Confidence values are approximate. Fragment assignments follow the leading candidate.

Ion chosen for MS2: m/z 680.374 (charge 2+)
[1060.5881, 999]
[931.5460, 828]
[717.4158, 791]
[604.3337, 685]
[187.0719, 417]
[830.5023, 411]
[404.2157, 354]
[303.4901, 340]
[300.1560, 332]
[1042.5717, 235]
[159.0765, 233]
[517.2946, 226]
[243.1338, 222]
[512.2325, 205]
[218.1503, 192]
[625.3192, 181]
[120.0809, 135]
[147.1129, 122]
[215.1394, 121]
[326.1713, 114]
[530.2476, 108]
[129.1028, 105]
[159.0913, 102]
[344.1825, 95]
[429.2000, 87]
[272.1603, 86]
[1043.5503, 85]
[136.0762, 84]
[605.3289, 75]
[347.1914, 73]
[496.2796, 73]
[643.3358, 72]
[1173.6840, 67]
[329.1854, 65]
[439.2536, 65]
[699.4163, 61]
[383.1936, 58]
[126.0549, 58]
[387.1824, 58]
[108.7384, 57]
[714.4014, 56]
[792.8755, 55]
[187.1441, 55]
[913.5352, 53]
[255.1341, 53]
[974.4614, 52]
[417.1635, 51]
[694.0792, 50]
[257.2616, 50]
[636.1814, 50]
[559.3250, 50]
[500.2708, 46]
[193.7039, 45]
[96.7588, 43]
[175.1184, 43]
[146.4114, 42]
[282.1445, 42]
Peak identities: 147.11 -> y_1 +K, 218.15 -> y_2 +A, 347.19 -> y_3 +E, 404.22 -> y_4 +G, 517.29 -> y_5 +L, 604.33 -> y_6 +S, 717.42 -> y_7 +L, 830.50 -> y_8 +L, 931.55 -> y_9 +T, 1060.59 -> y_10 +E, 1173.68 -> y_11 +I, 187.07 -> b_2 +DA, 300.16 -> b_3 +I, 429.20 -> b_4 +E, 530.25 -> b_5 +T, 643.34 -> b_6 +L, 129.10 -> y_1-H2O, 329.19 -> y_3-H2O, 387.18 -> y_4-NH3, 500.27 -> y_5-NH3, 913.54 -> y_9-H2O, 1042.57 -> y_10-H2O, 282.14 -> b_3-H2O, 512.23 -> b_5-H2O, 625.32 -> b_6-H2O, 159.08 -> a_2, 272.16 -> a_3, 187.14 -> int(TL-CO), 215.14 -> int(TL), 243.13 -> int(IE), 326.17 -> int(IET-H2O), 344.18 -> int(IET)
Best hit: DAIETLLSLGEAK, 0.99
Formula: C59H102N14O22
Monoisotopic mass: 1358.7293 Da
Bond coverage: 11 of 12
Observed mass: 1358.733 Da

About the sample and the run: The sample material stems from Drosophila melanogaster. Recorded for this sample: material: cultured cells; medium: Schneider's Drosophila medium; time: 48 h. Proteins were proteolysed with trypsin. The instrument was Q Exactive HF, and the fragmentation method was HCD.